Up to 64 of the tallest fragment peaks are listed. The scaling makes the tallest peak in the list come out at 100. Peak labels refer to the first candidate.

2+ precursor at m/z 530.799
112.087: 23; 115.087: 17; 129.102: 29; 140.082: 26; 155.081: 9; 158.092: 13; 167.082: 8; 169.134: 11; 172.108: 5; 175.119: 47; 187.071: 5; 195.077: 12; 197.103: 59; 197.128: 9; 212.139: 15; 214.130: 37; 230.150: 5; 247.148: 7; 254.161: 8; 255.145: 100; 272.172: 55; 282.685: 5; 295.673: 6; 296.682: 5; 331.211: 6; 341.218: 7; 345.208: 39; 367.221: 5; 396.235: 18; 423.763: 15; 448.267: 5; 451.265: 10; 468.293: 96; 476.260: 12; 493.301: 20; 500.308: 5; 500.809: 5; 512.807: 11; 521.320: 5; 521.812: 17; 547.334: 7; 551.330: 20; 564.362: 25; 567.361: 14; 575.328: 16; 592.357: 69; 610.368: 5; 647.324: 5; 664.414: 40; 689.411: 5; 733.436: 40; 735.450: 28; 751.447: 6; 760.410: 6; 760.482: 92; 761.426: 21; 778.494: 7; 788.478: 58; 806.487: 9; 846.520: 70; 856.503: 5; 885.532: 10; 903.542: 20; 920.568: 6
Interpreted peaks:
175.119 y1 +R
272.172 y2 +P
158.092 y1-NH3
254.161 y2-H2O
255.145 y2-NH3
551.330 y5-H3PO4
664.414 y6-H3PO4
735.450 y7-H3PO4
788.478 b8-H3PO4
521.812 parent-H2O(2+)
112.087 immonium R-NH3
Top candidate: VKALPLS(ph)PR
Est. probability: 0.99
Other candidates: -
Formula: C45H82N13O14P | Backbone bonds with an ion: 2 of 8 | Protein: Cell division control protein 6 homolog (CDC6, Q99741) | Observed mass: 1059.583 Da | Stretches of unproven order: V1-S7

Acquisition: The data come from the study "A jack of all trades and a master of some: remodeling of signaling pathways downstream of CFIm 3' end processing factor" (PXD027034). The sample was taken from Homo sapiens. Sample conditions: material: cultured cells (cell line). Analysis was carried out on Q Exactive HF.